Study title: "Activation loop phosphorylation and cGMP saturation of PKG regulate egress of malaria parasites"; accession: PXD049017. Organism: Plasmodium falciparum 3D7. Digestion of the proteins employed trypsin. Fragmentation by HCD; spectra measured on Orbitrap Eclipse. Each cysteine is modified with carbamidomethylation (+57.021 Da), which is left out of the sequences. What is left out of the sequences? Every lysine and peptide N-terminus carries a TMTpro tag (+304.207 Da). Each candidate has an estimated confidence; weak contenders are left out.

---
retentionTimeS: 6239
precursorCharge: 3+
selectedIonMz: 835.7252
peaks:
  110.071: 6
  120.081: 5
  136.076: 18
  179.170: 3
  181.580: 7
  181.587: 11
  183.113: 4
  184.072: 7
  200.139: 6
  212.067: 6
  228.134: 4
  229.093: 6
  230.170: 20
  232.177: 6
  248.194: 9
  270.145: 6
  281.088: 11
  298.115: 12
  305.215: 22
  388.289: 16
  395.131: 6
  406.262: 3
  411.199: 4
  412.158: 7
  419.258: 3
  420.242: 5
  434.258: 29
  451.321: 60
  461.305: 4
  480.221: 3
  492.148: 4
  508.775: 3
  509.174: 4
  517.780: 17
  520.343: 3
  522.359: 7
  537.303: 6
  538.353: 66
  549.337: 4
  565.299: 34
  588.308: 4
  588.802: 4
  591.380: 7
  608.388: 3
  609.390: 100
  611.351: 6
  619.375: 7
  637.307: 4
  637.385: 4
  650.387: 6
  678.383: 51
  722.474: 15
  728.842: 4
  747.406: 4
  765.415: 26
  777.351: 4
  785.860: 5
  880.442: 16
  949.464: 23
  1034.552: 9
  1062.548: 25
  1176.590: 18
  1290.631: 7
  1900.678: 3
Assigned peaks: y1 +K (451.321); y2 +S (538.353); y3 +A (609.390); y4 +I (722.474); b1 +E (434.258); b2 +M (565.299); b3 +L (678.383); b4 +S (765.415); b5 +D (880.442); y2-18 (520.343); y3-18 (591.380); b4-18 (747.406); b6-98 (949.464); b7-98 (1062.548); b8-98 (1176.590); b9-98 (1290.631); a1 (406.262); a2 (537.303); a3 (650.387); internal LN-28 (200.139); internal LN (228.134); internal NN (229.093); internal S[+79.9663]L (281.088); internal S[+79.9663]LN (395.131); internal S[+79.9663]LNN (509.174); cleaved tag (305.215)
Leading candidate: EMLSDS[+79.9663]LNNS[+79.9663]NNIASK
Chance of being right: 99%
Also possible: none found
Formula: C85[13C]14H169N23[15N]4O41P2S | Calculated monoisotopic mass: 2504.1516 Da | Error: +0.9 ppm | Intensity explained: 69% | Backbone bonds with an ion: 9 of 15 | Measured neutral mass: 2504.154 Da